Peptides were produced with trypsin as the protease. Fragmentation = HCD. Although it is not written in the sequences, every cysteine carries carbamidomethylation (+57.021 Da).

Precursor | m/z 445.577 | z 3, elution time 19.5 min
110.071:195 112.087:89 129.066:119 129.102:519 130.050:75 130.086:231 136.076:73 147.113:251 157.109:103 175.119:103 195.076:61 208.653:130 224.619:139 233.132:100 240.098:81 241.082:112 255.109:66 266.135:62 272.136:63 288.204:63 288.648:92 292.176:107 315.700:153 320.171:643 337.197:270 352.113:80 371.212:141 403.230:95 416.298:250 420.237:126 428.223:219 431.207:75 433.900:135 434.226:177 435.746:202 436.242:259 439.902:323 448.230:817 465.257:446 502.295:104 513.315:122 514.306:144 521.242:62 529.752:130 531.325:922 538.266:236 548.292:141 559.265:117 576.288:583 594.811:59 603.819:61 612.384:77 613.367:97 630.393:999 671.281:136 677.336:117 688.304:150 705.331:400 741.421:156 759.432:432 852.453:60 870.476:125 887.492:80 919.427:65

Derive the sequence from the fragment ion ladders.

Precursor m/z 445.577, charge 3+, neutral mass 1333.709 Da.

y series, C-terminal residue first, counted from water plus a proton (19.018):
y1 147.113: +128.095 = K
y3 416.298: +269.185 = a gap, perhaps L/I + R
y4 531.325: +115.027 = D
y5 630.393: +99.068 = V
y6 759.432: +129.039 = E
y7 887.492: +128.060 = Q
Beyond the last y ion, up to the whole peptide (MH+): 447.22 = a stretch that the mass alone does not identify

The b ions, taken from the N-terminus, build up from a proton (1.007):
b2 320.171: +319.164 = a gap, perhaps R + Y
b3 448.230: +128.059 = Q
b4 576.288: +128.058 = Q
b5 705.331: +129.043 = E
b7 919.427: +214.096 = a gap, perhaps D + V
MH+ - H2O - last b ion: 397.28 = a stretch that the mass alone does not identify

Combined: (319.164 Da)QQEVD(269.185 Da)K. These steps give only the mass of each gap.

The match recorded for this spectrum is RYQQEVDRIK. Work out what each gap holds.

319.164 = RY (calculated 319.164)
269.185 = RI (calculated 269.185)
Whole peptide: calculated 1333.710 Da, measured 1333.709.

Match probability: 0.99
Ions assigned:
m/z 147.113: y1 +K
m/z 416.298: y3 +RI
m/z 208.653: y3^2
m/z 531.325: y4 +D
m/z 630.393: y5 +V
m/z 315.700: y5^2
m/z 759.432: y6 +E
m/z 887.492: y7 +Q
m/z 320.171: b2 +RY
m/z 448.230: b3 +Q
m/z 224.619: b3^2
m/z 576.288: b4 +Q
m/z 288.648: b4^2
m/z 705.331: b5 +E
m/z 919.427: b7 +VD
m/z 538.266: b8^2 +R
m/z 594.811: b9^2 +I
m/z 129.102: y1-18
m/z 130.086: y1-17
m/z 513.315: y4-18
m/z 612.384: y5-18
m/z 613.367: y5-17
m/z 741.421: y6-18
m/z 371.212: y6-18^2
m/z 870.476: y7-17
m/z 431.207: b3-17
m/z 559.265: b4-17
m/z 688.304: b5-17
m/z 529.752: b8-17^2
m/z 292.176: a2
m/z 420.237: a3
m/z 548.292: a4
m/z 677.336: a5
m/z 439.902: precursor-17^3
m/z 272.136: int(DR)
m/z 112.087: Imm-R-17
m/z 136.076: Imm-Y